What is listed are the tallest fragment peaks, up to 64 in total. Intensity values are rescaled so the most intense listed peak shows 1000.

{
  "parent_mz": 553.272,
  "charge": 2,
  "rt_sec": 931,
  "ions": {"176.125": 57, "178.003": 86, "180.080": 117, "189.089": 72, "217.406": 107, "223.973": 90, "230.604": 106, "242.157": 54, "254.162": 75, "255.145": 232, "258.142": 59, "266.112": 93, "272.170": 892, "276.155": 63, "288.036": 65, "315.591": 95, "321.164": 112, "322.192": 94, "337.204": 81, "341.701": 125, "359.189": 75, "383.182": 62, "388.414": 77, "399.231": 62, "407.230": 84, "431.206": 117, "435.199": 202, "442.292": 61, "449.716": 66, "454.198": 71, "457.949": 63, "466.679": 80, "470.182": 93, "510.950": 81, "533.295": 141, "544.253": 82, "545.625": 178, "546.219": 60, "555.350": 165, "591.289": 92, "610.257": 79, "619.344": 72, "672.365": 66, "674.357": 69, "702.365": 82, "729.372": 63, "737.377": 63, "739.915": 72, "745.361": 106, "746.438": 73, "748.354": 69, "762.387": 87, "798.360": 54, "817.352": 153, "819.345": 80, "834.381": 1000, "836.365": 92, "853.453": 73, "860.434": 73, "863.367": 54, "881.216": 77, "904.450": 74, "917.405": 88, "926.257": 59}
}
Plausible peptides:
  RYDGVQDPR (confidence 90%)
Elemental formula: C46H72N16O16 | Theoretical neutral mass: 1104.5312 Da | Cleavages seen: 3 of 8 | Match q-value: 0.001 | Measured neutral mass: 1104.529 Da
Peak assignments: 254.162 -> y2-H2O, 255.145 -> y2-NH3, 272.170 -> y2, 435.199 -> b3, 591.289 -> b5, 817.352 -> b7-NH3, 834.381 -> b7

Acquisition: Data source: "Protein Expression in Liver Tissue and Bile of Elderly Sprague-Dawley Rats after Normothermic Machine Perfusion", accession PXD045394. The sample was sourced from Rattus norvegicus. Experimental condition: strain: Sprague-Dawley; material: liver tissue. Proteins were proteolysed with trypsin. Note that the instrument was impact II.